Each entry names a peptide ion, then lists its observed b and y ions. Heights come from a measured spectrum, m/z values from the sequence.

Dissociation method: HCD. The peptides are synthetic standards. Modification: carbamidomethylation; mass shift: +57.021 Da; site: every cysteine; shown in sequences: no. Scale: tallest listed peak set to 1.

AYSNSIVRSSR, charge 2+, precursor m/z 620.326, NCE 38
175.1190 0.24 [y1], 235.1077 0.25 [b2],
262.1510 0.03 [y2], 302.6799 0.01 [y5²⁺],
322.1397 0.06 [b3], 349.1830 0.13 [y3],
359.2219 0.01 [y6²⁺], 402.7379 1.00 [y7²⁺],
446.2378 0.01 [b8²⁺], 459.7594 0.03 [y8²⁺],
503.2754 0.09 [y9²⁺], 584.8071 0.07 [y10²⁺],
604.3525 0.01 [y5], 804.4686 0.05 [y7],
891.4683 0.02 [b8], 1005.5436 0.03 [y9],
1065.5323 0.04 [b10]

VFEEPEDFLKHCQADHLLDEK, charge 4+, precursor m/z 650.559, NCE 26
147.1128 0.06 [y1], 247.1441 0.24 [b2],
276.1554 0.16 [y2], 376.1867 0.06 [b3],
505.2293 0.03 [b4], 536.2717 0.03 [y13³⁺],
614.7850 0.03 [y10²⁺], 683.3145 0.05 [y11²⁺],
699.0020 1.00 [y17³⁺], 699.3229 0.78 [b17³⁺],
742.0162 0.14 [y18³⁺], 747.3619 0.03 [y12²⁺],
754.4094 0.05 [y6], 775.3599 0.05 [b19³⁺],
785.0303 0.46 [y19³⁺], 803.9039 0.04 [y13²⁺],
834.0532 0.38 [y20³⁺], 869.4363 0.05 [y7],
877.4382 0.05 [y14²⁺], 934.9516 0.09 [y15²⁺],
1047.9993 0.30 [y17²⁺], 1048.4807 0.28 [b17²⁺],
1112.5206 0.03 [y18²⁺]

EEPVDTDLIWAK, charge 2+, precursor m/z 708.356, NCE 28
147.1128 0.05 [y1], 218.1499 0.07 [y2],
259.0925 0.12 [b2], 356.1452 0.01 [b3],
404.2292 0.16 [y3], 455.2137 0.01 [b4],
517.3133 0.05 [y4], 579.3137 1.00 [y10²⁺],
630.3973 0.06 [y5], 745.4243 0.05 [y6],
846.4720 0.12 [y7], 961.4989 0.43 [y8],
1060.5674 0.11 [y9], 1157.6201 0.22 [y10]

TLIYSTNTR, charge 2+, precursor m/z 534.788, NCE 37
175.1190 0.14 [y1], 215.1390 0.70 [b2],
276.1666 0.03 [y2], 328.2231 0.05 [b3],
390.2096 0.03 [y3], 491.2572 0.10 [y4],
578.2892 0.57 [y5], 741.3526 1.00 [y6],
854.4366 0.65 [y7], 967.5208 0.01 [y8]

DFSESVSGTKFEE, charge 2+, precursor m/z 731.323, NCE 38
148.0604 0.43 [y1], 263.1026 1.00 [b2],
350.1347 0.39 [b3], 424.1714 0.12 [y3],
479.1772 0.08 [b4], 552.2664 0.56 [y4],
566.2093 0.07 [b5], 653.3141 0.17 [y5],
710.3356 0.20 [y6], 797.3676 0.49 [y7],
896.4360 0.09 [y8], 983.4680 0.15 [y9],
1199.5426 0.04 [y11]

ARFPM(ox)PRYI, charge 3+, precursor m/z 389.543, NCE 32
132.1019 0.06 [y1], 188.1106 0.03 [b3²⁺],
228.1455 0.20 [b2], 236.6370 0.02 [b4²⁺],
274.6632 0.02 [y4²⁺], 295.1652 0.02 [y2],
375.2139 1.00 [b3], 436.7316 0.03 [b7²⁺],
451.2664 0.03 [y3], 472.2667 0.04 [b4],
548.3191 0.77 [y4]

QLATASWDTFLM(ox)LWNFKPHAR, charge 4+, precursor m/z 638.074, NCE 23
175.1190 0.05 [y1], 242.1499 0.15 [b2],
313.1870 0.04 [b3], 414.2347 0.02 [b4],
435.2407 0.11 [y7²⁺], 439.2291 0.02 [y10³⁺],
476.9238 0.15 [y11³⁺], 480.2677 0.13 [y4],
485.2718 0.07 [b5], 525.9466 0.18 [y12³⁺],
528.2803 0.25 [y8²⁺], 559.6292 0.19 [y13³⁺],
572.3038 0.15 [b6], 584.8223 0.19 [y9²⁺],
597.9715 0.12 [y14³⁺], 658.3400 0.70 [y10²⁺],
659.9979 0.12 [y15³⁺], 689.0086 0.25 [y16³⁺],
712.6876 0.15 [y17³⁺], 714.8821 1.00 [y11²⁺],
746.3702 0.10 [y18³⁺], 758.3832 0.06 [b7],
770.0493 0.13 [y19³⁺], 788.4163 0.56 [y12²⁺],
838.9401 0.50 [y13²⁺], 873.4101 0.11 [b8],
896.4536 0.41 [y14²⁺], 974.4578 0.09 [b9],
989.4933 0.05 [y15²⁺], 1033.0093 0.06 [y16²⁺],
1121.5262 0.04 [b10]